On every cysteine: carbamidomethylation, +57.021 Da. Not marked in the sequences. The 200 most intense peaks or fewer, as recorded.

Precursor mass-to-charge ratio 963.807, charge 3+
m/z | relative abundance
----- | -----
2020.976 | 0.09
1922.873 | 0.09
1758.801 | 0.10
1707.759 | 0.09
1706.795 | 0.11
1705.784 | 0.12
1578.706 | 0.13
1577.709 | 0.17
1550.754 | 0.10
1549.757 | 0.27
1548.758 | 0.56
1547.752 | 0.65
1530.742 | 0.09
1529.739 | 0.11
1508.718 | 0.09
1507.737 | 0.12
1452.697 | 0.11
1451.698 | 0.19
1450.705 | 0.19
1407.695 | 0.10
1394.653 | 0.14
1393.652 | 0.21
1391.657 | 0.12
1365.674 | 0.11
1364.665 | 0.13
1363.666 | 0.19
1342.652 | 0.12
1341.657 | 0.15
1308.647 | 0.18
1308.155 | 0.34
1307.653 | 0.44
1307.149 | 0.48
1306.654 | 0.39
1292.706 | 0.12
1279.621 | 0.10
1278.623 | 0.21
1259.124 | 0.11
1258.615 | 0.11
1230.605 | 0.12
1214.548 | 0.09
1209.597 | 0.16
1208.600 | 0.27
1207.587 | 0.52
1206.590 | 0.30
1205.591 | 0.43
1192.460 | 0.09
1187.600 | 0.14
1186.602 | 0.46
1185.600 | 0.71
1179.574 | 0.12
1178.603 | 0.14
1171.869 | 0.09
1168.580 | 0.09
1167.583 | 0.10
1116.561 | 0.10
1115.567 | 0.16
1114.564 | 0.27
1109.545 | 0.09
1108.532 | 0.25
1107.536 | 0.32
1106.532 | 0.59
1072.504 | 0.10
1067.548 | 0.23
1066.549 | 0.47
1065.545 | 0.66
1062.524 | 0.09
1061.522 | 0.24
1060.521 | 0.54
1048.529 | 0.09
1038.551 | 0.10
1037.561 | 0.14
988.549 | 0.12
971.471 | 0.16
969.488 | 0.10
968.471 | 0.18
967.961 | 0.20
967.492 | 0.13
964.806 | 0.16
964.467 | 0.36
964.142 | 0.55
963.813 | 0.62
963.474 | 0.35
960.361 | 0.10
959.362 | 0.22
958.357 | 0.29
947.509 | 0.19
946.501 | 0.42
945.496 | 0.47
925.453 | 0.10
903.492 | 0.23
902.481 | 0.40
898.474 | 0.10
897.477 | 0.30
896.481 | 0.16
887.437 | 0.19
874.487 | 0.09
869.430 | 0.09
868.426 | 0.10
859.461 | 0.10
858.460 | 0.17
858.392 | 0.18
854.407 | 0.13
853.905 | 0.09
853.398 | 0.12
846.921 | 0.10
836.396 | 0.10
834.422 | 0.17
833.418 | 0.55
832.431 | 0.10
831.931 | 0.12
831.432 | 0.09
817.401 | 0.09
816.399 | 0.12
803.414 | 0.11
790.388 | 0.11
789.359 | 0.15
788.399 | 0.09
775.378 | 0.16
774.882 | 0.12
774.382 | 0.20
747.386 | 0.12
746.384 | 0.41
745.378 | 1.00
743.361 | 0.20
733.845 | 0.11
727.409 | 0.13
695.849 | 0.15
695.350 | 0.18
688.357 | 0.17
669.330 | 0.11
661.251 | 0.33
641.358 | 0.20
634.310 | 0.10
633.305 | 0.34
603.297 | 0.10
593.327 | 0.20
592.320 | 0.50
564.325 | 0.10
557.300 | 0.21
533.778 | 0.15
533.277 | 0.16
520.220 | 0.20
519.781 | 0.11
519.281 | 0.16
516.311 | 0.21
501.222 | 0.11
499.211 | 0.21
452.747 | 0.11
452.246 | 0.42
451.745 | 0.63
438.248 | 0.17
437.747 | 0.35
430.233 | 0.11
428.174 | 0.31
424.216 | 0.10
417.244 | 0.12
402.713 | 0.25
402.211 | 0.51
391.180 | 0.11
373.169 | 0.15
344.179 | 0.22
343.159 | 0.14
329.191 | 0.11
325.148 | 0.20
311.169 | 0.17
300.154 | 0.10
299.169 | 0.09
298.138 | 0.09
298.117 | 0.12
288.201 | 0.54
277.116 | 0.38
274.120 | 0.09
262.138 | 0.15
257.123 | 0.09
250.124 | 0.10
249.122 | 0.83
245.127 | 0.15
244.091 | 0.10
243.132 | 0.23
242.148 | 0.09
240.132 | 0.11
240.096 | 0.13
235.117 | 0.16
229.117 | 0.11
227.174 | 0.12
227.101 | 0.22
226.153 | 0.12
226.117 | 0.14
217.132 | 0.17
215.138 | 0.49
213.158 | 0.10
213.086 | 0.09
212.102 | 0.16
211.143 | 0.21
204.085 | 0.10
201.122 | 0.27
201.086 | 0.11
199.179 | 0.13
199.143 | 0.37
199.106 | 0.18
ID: FEPPIFHPNVYPSGTVCLSILEEDK as its M+1 isotope 0.30 or FEPPIFHPN(deam)VYPSGTVCLSILEEDK 0.25 or FEPPLFHPN(deam)VYPSGTVCLSILEEDK 0.25
Neutral mass: 2888.399 Da (M+1 peak)
Assignments under the best match: 249.122 = a2; 250.124 = a2 iso1; 262.138 = y2; 277.116 = b2; 311.169 = internal-PNV; 343.159 = internal-PSGT; 373.169 = y3-H2O; 391.180 = y3; 520.220 = y4; 592.320 = internal-PPIFH; 593.327 = internal-PPIFH iso1; 603.297 = y10^2; 633.305 = y5; 634.310 = y5 iso1; 774.382 = y14^2; 774.882 = y14^2 iso1; 775.378 = y14^2 iso2; 816.399 = y7-NH3; 817.401 = y7-NH3 iso1; 833.418 = y7; 834.422 = y7 iso1; 868.426 = b7; 869.430 = b7 iso1; 963.474 = prec^3; 963.813 = prec^3 iso1; 964.142 = prec^3 iso2; 1106.532 = y9; 1107.536 = y9 iso1; 1108.532 = y9 iso2; 1109.545 = y9 iso3; 1178.603 = b10; 1205.591 = y10; 1206.590 = y10 iso1; 1306.654 = y11; 1307.653 = y11 iso1; 1308.647 = y11 iso2; 1341.657 = b11; 1342.652 = b11 iso1; 1363.666 = y12; 1364.665 = y12 iso1; 1365.674 = y12 iso2; 1450.705 = y13; 1451.698 = y13 iso1; 1452.697 = y13 iso2; 1507.737 = b13-H2O; 1508.718 = b13-NH3; 1529.739 = y14-H2O; 1530.742 = y14-H2O iso1; 1547.752 = y14; 1548.758 = y14 iso1; 1549.757 = y14 iso2; 1550.754 = y14 iso3; 2020.976 = y18

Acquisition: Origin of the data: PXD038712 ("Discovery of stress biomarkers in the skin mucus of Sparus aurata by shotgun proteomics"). The sample was obtained from Sparus aurata. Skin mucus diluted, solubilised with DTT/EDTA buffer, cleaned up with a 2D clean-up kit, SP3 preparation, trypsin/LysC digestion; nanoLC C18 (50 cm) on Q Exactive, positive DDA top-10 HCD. Recorded for this sample: material: skin mucus; treatment: hypoxia. Peptides were generated by digestion with trypsin. Acquisition was done on Q Exactive.